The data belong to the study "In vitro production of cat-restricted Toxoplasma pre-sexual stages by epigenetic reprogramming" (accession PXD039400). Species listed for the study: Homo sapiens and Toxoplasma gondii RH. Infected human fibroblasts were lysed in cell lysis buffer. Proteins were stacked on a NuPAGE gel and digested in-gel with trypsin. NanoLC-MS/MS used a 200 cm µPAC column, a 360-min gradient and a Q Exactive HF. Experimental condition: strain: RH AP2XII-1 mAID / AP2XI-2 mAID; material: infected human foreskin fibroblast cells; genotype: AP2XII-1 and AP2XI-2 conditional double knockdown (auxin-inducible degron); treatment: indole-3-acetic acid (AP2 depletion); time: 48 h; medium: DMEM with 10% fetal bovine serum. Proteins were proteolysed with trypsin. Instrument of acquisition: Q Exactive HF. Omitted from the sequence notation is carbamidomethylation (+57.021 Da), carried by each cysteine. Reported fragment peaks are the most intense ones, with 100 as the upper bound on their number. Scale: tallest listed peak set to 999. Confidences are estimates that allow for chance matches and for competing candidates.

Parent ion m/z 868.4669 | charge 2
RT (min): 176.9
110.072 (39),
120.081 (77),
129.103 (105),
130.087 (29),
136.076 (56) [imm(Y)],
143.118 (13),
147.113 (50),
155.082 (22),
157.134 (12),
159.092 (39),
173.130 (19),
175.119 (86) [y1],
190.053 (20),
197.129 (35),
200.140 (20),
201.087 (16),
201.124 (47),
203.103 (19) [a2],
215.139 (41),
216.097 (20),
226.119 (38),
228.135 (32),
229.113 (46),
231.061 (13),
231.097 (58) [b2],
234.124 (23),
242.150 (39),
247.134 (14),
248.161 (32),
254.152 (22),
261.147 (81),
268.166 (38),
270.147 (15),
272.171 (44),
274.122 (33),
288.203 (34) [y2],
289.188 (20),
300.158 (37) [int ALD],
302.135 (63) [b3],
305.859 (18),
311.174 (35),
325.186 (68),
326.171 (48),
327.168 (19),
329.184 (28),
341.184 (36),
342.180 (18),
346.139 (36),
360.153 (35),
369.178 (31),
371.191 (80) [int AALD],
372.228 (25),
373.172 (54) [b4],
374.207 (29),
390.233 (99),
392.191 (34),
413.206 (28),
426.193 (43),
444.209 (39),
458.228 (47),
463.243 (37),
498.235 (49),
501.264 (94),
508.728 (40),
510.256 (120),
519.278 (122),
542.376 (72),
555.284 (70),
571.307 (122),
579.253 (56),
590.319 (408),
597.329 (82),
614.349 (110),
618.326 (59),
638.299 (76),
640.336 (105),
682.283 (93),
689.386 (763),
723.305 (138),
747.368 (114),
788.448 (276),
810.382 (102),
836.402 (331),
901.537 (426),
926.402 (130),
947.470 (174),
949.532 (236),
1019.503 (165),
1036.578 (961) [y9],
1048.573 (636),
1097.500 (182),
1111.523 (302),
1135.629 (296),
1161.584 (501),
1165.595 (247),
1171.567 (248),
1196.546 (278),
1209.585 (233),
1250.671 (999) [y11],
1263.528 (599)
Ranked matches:
1) TEAALDVSTYNVALLR (prob. 99%)
Formula: C76H126N20O26
Matched intensity: 20%
Cleavages seen: 7 of 15
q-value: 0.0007
Taxon: Toxoplasma gondii
Neutral mass: 1734.919 Da
Stretches of unproven order: T1-E2, D6-V7, S8-L14